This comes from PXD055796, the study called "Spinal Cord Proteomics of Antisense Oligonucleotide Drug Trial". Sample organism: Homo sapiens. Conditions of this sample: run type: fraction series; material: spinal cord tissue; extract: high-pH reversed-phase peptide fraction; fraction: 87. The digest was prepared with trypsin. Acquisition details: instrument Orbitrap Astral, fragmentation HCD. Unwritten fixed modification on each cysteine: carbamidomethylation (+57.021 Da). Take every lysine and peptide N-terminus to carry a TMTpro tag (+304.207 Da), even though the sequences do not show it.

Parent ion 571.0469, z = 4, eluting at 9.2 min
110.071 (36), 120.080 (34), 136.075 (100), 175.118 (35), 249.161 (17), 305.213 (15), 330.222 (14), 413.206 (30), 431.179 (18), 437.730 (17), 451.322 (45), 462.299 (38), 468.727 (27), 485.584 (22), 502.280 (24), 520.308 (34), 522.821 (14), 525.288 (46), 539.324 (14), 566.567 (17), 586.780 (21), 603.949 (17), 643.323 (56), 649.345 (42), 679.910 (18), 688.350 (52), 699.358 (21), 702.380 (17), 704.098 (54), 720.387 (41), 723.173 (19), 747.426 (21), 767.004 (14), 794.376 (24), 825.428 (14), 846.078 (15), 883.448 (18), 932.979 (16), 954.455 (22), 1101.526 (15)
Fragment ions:
- y1+, 175.118
- y4+, 525.288
- y5+, 688.350
- y6++, 413.206
- y7+, 954.455
- y8+, 1101.526
- y9++, 586.780
- y10++, 643.323
- b2+, 520.308
- b3+, 649.345
- b4+, 720.387
- b5+, 883.448
- y7-H2O++, 468.727
- b4-H2O+, 702.380
- imm H, 110.071
- imm F, 120.080
- imm Y, 136.075
- cleaved tag, 305.213
Matches:
- SQEAYLLAFEHYVNHR - confident
Modified residues: only the fixed ones
Calculated monoisotopic mass: 2280.1612 Da
Mass error: -1.2 ppm
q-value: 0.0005
Protein match: Thyroid hormone receptor alpha (THRA, P10827)
Position in protein: 341-356
Species: Homo sapiens
Measured neutral mass: 2280.158 Da
Stretches of unproven order: S1-Q2, V13-H15